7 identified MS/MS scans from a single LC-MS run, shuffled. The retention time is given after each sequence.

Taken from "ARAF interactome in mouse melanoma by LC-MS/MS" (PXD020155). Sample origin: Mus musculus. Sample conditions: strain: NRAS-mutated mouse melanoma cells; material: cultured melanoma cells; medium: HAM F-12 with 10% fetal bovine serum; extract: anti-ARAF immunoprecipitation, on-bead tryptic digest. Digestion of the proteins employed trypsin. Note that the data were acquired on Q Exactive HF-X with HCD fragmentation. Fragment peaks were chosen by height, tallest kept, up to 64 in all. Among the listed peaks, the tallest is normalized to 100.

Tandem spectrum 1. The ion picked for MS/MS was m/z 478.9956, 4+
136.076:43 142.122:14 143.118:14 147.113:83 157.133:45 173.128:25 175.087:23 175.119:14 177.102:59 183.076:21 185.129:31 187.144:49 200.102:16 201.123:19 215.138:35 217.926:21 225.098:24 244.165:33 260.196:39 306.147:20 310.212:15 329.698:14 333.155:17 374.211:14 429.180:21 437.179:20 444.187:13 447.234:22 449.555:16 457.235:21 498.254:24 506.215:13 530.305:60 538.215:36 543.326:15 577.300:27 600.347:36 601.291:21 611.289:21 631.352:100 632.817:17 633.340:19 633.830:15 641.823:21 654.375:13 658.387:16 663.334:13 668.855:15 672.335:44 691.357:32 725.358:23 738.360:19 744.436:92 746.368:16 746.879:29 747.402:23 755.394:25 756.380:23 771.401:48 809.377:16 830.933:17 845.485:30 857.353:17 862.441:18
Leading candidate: AQGFQVEYKDFPKNNK
Estimated probability: 0.99
Fragment ions: 147.113: y(1) +K, 600.347: y(5), 374.211: y(6)²⁺ +F, 862.441: y(7) +D, 577.300: y(9)²⁺ +YK, 641.823: y(10)²⁺ +E, 691.357: y(11)²⁺ +V, 755.394: y(12)²⁺ +Q, 200.102: b(2) +AQ, 632.817: y(10)-H2O²⁺, 746.879: y(12)-NH3²⁺, 183.076: b(2)-NH3, 333.155: QGF internal, 136.076: immonium Y
Likely co-fragmented peptide: LTLTGAQVR, 2+, precursor 479.79. Ions: 175.119: y(1), 215.138: b(2), 530.305: y(5), 631.352: y(6), 744.436: y(7), 845.485: y(8)
Eluted at 40.4 min

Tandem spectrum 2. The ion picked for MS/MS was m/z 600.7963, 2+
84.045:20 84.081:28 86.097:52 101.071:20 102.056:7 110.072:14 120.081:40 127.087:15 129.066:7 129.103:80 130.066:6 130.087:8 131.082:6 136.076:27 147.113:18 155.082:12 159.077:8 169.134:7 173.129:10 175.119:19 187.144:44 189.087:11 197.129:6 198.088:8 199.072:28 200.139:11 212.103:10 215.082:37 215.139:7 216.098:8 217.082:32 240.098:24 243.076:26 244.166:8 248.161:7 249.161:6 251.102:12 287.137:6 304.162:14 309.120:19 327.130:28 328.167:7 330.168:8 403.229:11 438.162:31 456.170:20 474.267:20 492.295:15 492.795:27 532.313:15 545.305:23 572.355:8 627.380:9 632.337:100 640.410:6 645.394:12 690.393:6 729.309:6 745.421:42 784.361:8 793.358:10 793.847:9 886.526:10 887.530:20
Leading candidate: (pyro)-QQSEISAAVER
Estimated probability: 0.99
Fragment ions: 175.119: y(1) +R, 304.162: y(2) +E, 403.229: y(3) +V, 474.267: y(4) +A, 545.305: y(5) +A, 632.337: y(6) +S, 745.421: y(7) +I, 240.098: b(2) +(pyro)-QQ, 327.130: b(3) +S, 456.170: b(4) +E, 287.137: y(2)-NH3, 309.120: b(3)-H2O, 438.162: b(4)-H2O, 84.045: a(1), 212.103: a(2), 330.168: SEI internal, 86.097: immonium L/I, 101.071: immonium Q, 102.056: immonium E
Eluted at 53.4 min

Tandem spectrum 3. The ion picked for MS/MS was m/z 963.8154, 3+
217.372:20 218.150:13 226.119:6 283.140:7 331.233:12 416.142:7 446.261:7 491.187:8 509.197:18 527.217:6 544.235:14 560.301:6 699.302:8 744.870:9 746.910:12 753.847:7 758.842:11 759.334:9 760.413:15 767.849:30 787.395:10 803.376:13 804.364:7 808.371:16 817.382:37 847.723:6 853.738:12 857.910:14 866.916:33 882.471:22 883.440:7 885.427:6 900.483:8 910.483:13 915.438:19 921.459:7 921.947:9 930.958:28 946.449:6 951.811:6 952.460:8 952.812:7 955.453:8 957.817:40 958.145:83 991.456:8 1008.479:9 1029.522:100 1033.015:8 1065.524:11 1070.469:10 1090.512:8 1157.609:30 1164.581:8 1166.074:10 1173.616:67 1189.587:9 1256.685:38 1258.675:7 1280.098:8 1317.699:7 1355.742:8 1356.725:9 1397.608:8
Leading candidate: EDGNKPGKEDGNGVHVVKPGDTVNDIAK
Estimated probability: 0.99
Fragment ions: 218.150: y(2) +AK, 331.233: y(3) +I, 446.261: y(4) +D, 560.301: y(5) +N, 760.413: y(7) +TV, 1029.522: y(10) +PGD, 1157.609: y(11) +K, 1256.685: y(12) +V, 1355.742: y(13) +V, 746.910: y(14)²⁺ +H, 910.483: y(18)²⁺, 1173.616: y(23)²⁺, 416.142: b(4), 544.235: b(5) +K, 955.453: b(9), 1070.469: b(10) +D, 1397.608: b(14), 767.849: b(15)²⁺ +H, 817.382: b(16)²⁺ +V, 866.916: b(17)²⁺ +V, 930.958: b(18)²⁺ +K, 1065.524: b(21)²⁺ +PGD, 1280.098: b(25)²⁺, 915.438: y(9)-NH3, 1164.581: y(23)-H2O²⁺, 527.217: b(5)-NH3, 758.842: b(15)-H2O²⁺, 759.334: b(15)-NH3²⁺, 808.371: b(16)-H2O²⁺, 857.910: b(17)-H2O²⁺, 921.947: b(18)-H2O²⁺, 957.817: p-H2O³⁺, 958.145: p-NH3³⁺
Eluted at 33.8 min

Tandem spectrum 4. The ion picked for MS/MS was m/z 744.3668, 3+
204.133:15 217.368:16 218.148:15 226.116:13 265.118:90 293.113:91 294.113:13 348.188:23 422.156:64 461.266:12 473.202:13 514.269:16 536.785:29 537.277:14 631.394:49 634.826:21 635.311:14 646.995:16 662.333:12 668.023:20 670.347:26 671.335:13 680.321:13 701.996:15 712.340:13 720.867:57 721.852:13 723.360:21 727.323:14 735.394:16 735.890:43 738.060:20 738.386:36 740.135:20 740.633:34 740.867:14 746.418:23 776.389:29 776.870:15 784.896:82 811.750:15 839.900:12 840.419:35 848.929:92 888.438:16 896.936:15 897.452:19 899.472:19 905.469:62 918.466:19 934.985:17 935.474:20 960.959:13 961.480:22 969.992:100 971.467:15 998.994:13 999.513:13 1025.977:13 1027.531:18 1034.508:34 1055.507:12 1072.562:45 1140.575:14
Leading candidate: YEELQQTAGRHGDDLRNTK
Estimated probability: 0.99
Fragment ions: 631.394: y(5), 746.418: y(6) +D, 918.466: y(8) +GD, 1055.507: y(9) +H, 634.826: y(11)²⁺ +GR, 670.347: y(12)²⁺ +A, 720.867: y(13)²⁺ +T, 784.896: y(14)²⁺ +Q, 848.929: y(15)²⁺ +Q, 905.469: y(16)²⁺ +L, 969.992: y(17)²⁺ +E, 646.995: y(17)³⁺, 1034.508: y(18)²⁺ +E, 293.113: b(2) +YE, 422.156: b(3) +E, 776.389: y(14)-NH3²⁺, 840.419: y(15)-NH3²⁺, 961.480: y(17)-NH3²⁺, 265.118: a(2)
Eluted at 26.3 min

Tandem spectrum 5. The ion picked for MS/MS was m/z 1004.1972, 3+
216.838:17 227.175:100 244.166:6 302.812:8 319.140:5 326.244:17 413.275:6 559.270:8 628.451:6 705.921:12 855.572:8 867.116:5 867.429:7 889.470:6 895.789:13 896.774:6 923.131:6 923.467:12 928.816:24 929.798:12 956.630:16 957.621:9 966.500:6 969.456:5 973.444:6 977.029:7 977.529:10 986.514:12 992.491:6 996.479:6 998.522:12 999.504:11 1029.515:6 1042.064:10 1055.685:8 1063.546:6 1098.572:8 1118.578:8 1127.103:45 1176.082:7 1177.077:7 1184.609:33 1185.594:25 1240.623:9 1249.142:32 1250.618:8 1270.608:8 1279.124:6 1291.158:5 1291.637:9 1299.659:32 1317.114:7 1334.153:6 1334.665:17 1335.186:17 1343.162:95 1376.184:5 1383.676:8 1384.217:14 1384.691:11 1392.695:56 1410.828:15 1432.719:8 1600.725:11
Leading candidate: LLVSTEDGNENSRANPEEVTQVVRIIK
Estimated probability: 0.99
Fragment ions: 628.451: y(5), 855.572: y(7) +QV, 956.630: y(8) +T, 1055.685: y(9) +V, 1410.828: y(12) +PEE, 705.921: y(12)²⁺, 977.029: y(17)²⁺, 1098.572: y(19)²⁺ +NE, 1127.103: y(20)²⁺ +G, 1184.609: y(21)²⁺ +D, 1249.142: y(22)²⁺ +E, 1299.659: y(23)²⁺ +T, 1343.162: y(24)²⁺ +S, 1392.695: y(25)²⁺ +V, 966.500: y(26)³⁺ +L, 227.175: b(2) +LL, 326.244: b(3) +V, 413.275: b(4) +S, 1600.725: b(15), 1376.184: b(25)²⁺, 1432.719: b(26)²⁺ +I, 1118.578: y(20)-NH3²⁺, 1176.082: y(21)-NH3²⁺, 1240.623: y(22)-NH3²⁺, 1291.158: y(23)-NH3²⁺, 1334.153: y(24)-H2O²⁺, 1334.665: y(24)-NH3²⁺, 1384.217: y(25)-NH3²⁺, 969.456: b(18)-H2O²⁺, 998.522: p-NH3³⁺, 977.529: y(17)²⁺+i
Eluted at 65.1 min

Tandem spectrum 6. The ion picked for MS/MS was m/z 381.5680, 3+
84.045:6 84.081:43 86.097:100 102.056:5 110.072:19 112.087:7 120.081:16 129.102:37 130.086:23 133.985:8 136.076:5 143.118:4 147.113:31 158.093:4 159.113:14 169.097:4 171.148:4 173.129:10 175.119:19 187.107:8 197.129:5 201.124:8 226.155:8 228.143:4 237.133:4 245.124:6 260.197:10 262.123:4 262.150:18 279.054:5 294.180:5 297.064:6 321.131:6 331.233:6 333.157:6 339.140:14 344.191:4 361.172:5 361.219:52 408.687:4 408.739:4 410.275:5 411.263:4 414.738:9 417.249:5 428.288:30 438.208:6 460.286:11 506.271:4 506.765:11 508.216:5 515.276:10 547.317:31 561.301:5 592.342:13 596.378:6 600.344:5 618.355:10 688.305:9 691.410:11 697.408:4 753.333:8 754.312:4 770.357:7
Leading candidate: KLSVPASVVSR
Estimated probability: 0.99
Fragment ions: 175.119: y(1) +R, 262.150: y(2) +S, 361.219: y(3) +V, 460.286: y(4) +V, 547.317: y(5) +S, 618.355: y(6) +A, 428.288: b(4), 596.378: b(6) +PA, 158.093: y(1)-NH3, 245.124: y(2)-NH3, 344.191: y(3)-NH3, 600.344: y(6)-H2O, 697.408: y(7)-H2O, 410.275: b(4)-H2O, 411.263: b(4)-NH3, 159.113: SV-CO internal, 169.097: PA internal, 173.129: LS-CO internal, 187.107: SV internal, 197.129: VP internal, 201.124: LS internal, 84.081: immonium K-NH3, 86.097: immonium L/I, 112.087: immonium R-NH3
Eluted at 37.7 min

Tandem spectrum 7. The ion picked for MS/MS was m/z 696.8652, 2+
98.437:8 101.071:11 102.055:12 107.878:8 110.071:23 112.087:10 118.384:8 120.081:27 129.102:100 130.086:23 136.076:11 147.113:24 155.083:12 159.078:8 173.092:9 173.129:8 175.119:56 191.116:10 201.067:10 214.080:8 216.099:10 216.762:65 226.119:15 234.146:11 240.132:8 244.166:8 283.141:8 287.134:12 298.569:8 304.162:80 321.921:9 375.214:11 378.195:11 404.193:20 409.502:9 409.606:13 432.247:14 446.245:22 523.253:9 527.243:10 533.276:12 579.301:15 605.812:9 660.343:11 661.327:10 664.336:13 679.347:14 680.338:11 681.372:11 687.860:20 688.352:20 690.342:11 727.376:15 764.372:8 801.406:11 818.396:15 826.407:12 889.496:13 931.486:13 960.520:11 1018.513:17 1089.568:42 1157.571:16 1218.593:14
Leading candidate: FARSLQSVAEER
Estimated probability: 0.99
Fragment ions: 175.119: y(1) +R, 304.162: y(2) +E, 690.342: y(6), 818.396: y(7) +Q, 931.486: y(8) +L, 1018.513: y(9) +S, 375.214: b(3) +FAR, 889.496: b(8), 960.520: b(9) +A, 1089.568: b(10) +E, 287.134: y(2)-NH3, 579.301: y(10)-NH3²⁺, 191.116: a(2), 687.860: p-H2O²⁺, 688.352: p-NH3²⁺, 101.071: immonium Q, 102.055: immonium E, 112.087: immonium R-NH3, 120.081: immonium F
Eluted at 35.6 min